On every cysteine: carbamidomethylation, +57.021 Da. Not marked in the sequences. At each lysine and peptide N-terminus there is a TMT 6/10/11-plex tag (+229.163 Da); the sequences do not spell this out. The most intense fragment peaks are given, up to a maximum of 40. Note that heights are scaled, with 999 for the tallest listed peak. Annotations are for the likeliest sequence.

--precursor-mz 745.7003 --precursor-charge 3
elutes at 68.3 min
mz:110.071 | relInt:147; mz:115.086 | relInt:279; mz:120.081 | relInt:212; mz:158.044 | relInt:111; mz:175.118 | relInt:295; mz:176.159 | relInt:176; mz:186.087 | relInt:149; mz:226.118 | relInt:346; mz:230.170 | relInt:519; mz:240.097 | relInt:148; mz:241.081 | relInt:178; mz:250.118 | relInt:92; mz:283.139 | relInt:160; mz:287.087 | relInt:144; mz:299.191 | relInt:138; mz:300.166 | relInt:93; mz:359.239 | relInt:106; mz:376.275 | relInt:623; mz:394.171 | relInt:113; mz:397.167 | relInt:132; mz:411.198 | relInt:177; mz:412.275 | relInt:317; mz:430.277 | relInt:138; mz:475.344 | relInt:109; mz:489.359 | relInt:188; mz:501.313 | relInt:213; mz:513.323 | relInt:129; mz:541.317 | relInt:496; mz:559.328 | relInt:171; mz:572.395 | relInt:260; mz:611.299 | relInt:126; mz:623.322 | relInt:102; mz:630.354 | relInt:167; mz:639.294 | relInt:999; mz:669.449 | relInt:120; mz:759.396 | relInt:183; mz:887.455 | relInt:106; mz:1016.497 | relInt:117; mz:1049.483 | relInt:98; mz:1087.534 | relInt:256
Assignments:
* 175.118 = y1
* 359.239 = y3
* 430.277 = y4
* 501.313 = y5
* 630.354 = y6
* 759.396 = y7
* 887.455 = y8
* 1016.497 = y9
* 1087.534 = y10
* 397.167 = b1
* 639.294 = b3
* 1049.483 = b7
* 412.275 = b2-H3PO4
* 541.317 = b3-H3PO4
* 611.299 = a3
* 186.087 = int(QG)
* 226.118 = int(PQ)
* 283.139 = int(PQG)
* 411.198 = int(PQGQ)
* 230.170 = whole tag
Interpretation: S(+79.97)LEPQGQVAEQEEAAALR
Reliability: very high
Matched intensity: 59%; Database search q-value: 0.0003; Protein match: Protein mono-ADP-ribosyltransferase PARP10 (PARP10, Q53GL7)

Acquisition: The sample derives from Homo sapiens. Sample details: strain: KKU-100; material: biliary tract cancer cells; extract: IMAC phosphopeptide enrichment. Protease: trypsin. Acquired on Q Exactive.